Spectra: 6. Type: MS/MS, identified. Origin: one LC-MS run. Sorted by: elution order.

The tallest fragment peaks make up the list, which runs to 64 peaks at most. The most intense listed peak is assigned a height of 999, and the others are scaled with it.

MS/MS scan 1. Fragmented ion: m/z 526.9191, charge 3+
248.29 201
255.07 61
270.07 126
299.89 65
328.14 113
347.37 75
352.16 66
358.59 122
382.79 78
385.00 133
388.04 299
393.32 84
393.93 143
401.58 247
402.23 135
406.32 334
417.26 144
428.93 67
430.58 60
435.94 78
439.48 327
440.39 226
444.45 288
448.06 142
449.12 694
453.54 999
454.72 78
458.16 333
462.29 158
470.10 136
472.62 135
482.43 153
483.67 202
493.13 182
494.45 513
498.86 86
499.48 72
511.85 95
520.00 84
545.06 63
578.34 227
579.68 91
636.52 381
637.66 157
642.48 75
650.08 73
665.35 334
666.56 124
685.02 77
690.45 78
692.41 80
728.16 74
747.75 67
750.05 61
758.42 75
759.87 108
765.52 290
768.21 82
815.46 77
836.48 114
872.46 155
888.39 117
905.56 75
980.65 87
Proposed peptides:
1. ASSHSSQTQSGSSVTK, confident, 99%
Mass error: +4.6 ppm | Intensity explained: 17% | Measured neutral mass: 1577.735 Da
Fragment matches:
y2: 248.29
y3: 347.37
b8^2+: 393.93
y4-NH3: 417.26
y9^2+: 448.06
b9^2+: 458.16
b5: 470.10
y10^2+: 511.85
y6: 578.34
y7: 665.35

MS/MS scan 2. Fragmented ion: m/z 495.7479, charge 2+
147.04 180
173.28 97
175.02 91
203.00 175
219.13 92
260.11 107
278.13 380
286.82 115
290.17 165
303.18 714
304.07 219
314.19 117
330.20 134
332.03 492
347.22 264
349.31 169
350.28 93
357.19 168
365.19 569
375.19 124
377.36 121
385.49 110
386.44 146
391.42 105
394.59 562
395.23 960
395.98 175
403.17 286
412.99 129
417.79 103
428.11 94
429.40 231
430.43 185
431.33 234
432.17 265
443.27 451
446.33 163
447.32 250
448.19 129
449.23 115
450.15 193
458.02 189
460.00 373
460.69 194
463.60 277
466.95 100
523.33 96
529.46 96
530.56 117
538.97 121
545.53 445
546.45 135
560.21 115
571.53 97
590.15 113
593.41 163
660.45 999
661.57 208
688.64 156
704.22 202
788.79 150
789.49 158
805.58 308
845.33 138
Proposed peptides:
1. SDKDLEQR, confident, 98%
Mass error: +3.5 ppm | Intensity explained: 27% | Measured neutral mass: 989.481 Da
Fragment matches:
y1 or a2: 175.02
b2: 203.00
y2 or a3: 303.18
b3-NH3: 314.19
y6^2+: 394.59
y3: 432.17
b4: 446.33
y4: 545.53
y4 M+1: 546.45
y5: 660.45
y5 M+1: 661.57

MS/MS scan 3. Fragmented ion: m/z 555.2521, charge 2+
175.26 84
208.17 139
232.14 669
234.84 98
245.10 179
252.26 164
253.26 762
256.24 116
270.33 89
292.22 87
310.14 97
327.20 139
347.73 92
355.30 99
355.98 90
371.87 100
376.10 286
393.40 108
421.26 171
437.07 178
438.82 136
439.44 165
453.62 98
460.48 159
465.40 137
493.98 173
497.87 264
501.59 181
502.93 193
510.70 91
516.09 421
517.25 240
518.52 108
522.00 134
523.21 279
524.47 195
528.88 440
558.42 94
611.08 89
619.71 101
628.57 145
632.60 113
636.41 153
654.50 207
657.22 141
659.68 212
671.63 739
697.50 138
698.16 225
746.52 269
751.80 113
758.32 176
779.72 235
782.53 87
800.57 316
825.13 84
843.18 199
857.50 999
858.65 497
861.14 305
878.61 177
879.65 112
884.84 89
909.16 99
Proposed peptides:
1. DHGELPNDGR, confident, 99%
Mass error: -0.1 ppm | Intensity explained: 39% | Measured neutral mass: 1108.490 Da
Fragment matches:
y1: 175.26
y2: 232.14
b2: 253.26
b3-H2O: 292.22
b3: 310.14
b4-H2O: 421.26
b4: 439.44
y5: 558.42
y6: 671.63
b7-NH3: 746.52
y7: 800.57
y8: 857.50
y8 M+1: 858.65
b8: 878.61
b8 M+1: 879.65

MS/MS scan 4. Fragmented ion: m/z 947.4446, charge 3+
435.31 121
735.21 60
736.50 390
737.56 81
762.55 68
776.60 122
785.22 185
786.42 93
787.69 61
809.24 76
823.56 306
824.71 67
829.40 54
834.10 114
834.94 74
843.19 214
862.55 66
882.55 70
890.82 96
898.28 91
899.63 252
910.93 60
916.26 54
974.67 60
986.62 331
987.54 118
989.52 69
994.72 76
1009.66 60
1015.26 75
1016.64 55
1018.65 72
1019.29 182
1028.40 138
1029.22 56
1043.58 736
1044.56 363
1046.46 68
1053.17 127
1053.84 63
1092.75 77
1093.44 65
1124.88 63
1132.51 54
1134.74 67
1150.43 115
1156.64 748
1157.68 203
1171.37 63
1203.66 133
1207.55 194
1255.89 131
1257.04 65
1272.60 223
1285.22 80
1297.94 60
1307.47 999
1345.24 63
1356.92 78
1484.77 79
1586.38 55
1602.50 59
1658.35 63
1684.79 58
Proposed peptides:
1. VQAENDFGKGPEPDTVIGYSGEDYPR, confident, 99%
Mass error: +6.4 ppm | Intensity explained: 78% | Measured neutral mass: 2839.312 Da
Fragment matches:
y3: 435.31
y6: 736.50
y6 M+1: 737.56
y14^2+: 785.22
y7: 823.56
y7 M+1: 824.71
b16-H2O^2+: 834.10
b16^2+: 843.19
b17-H2O^2+: 890.82
y16^2+: 898.28
b17^2+: 899.63
y8: 986.62
y8 M+1: 987.54
b9: 989.52
b19^2+: 1009.66
a10: 1018.65
y19^2+: 1019.29
y9: 1043.58
y9 M+1: 1044.56
b10: 1046.46
b20^2+: 1053.17
y20^2+: 1092.75
y21^2+: 1150.43
y10: 1156.64
y10 M+1: 1157.68
b23^2+: 1203.66
y22^2+: 1207.55
y11: 1255.89
y11 M+1: 1257.04
b12: 1272.60
b24^2+: 1285.22
y24^2+: 1307.47
y12: 1356.92
b14: 1484.77
b16: 1684.79

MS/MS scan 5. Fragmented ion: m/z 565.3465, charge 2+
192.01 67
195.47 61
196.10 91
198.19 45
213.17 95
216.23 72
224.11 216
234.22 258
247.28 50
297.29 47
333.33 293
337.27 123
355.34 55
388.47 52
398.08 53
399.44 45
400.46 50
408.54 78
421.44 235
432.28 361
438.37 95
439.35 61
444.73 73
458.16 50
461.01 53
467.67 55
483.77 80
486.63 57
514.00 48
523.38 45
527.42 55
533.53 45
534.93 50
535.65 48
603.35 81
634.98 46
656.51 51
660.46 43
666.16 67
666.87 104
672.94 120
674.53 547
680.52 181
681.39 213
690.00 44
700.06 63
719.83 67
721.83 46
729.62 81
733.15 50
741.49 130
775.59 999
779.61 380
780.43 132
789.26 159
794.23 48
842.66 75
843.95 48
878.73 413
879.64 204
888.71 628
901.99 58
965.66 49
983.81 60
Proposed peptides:
1. QLITELVVSK, confident, 99%
Mass error: +2.7 ppm | Intensity explained: 62% | Measured neutral mass: 1128.678 Da
Fragment matches:
y2-H2O: 216.23
b2-H2O: 224.11
y2: 234.22
y3: 333.33
b3-H2O: 337.27
b3: 355.34
y7^2+: 388.47
y4: 432.28
b4-H2O: 438.37
y5-H2O: 527.42
y6-H2O: 656.51
y6: 674.53
b6-H2O: 680.52
b6-NH3: 681.39
y7: 775.59
b7-H2O: 779.61
b7-H2O M+1: 780.43
b8-H2O: 878.73
y8: 888.71
b9-H2O: 965.66

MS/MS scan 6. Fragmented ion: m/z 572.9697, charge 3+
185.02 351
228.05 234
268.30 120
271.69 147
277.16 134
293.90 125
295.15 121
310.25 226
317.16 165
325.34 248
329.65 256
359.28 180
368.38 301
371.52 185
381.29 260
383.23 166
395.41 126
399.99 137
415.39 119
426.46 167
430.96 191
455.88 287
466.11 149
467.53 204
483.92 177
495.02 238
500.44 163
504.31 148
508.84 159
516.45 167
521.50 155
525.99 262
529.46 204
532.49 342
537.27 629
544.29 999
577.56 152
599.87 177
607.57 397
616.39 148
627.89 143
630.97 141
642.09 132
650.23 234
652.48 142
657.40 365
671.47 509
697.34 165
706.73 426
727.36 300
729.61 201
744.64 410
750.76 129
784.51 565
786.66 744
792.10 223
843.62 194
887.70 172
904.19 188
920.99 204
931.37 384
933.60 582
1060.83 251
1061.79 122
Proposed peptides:
1. LPYPEAIFEISYFK, confident, 99%
Mass error: +3.6 ppm | Intensity explained: 23% | Measured neutral mass: 1715.887 Da
Fragment matches:
y7^2+: 467.53
y4: 544.29
b11^2+: 630.97
y5: 657.40
b6: 671.47
b7: 784.51
b8: 931.37
y7: 933.60

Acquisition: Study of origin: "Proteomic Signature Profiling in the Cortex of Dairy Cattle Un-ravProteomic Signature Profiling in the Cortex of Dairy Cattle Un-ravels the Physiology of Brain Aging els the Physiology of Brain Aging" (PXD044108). The sample originates from Bos taurus. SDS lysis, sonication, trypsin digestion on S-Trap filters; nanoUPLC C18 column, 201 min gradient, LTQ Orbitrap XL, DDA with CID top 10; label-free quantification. Experimental condition: material: brain cortex; health: healthy; treatment: aged (16-24 years). Cleaved with trypsin. Fragmentation was carried out by CID. The fragment scans are low resolution (about ±0.5 m/z).